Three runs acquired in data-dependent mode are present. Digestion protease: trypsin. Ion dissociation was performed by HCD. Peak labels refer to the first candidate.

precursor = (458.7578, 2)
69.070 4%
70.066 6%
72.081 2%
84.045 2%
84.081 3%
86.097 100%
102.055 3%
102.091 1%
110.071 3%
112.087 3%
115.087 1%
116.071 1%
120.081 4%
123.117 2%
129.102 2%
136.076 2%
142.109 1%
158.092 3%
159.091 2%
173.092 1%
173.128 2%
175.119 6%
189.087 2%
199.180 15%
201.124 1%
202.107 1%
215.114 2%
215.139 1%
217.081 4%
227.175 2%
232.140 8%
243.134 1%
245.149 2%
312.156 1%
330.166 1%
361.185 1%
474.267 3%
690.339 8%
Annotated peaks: imm(E-H2O) (84.045) | imm(L/I) (86.097) | imm(E) (102.055) | imm(R-NH3) (112.087) | y1-NH3 (158.092) | int(LS-CO) (173.128) | y1 (175.119) | int(SE-CO) (189.087) | a2 (199.180) | int(LS) (201.124) | y2-NH3 (215.114) | int(EI-CO) (215.139) | int(SE) (217.081) | b2 (227.175) | y2 (232.140) | int(EI) (243.134) | int(LSE-H2O) (312.156) | int(LSE) (330.166) | y3 (361.185) | y4 (474.267) | y6 (690.339)
Potential peptides:
1) ILSEIEGR - 99%
Modifications: none; Theoretical neutral mass: 915.5025 Da; Error: -1.6 ppm; Backbone bonds with an ion: 5 of 7; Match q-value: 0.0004; Residues whose order the peaks leave open: S3-E4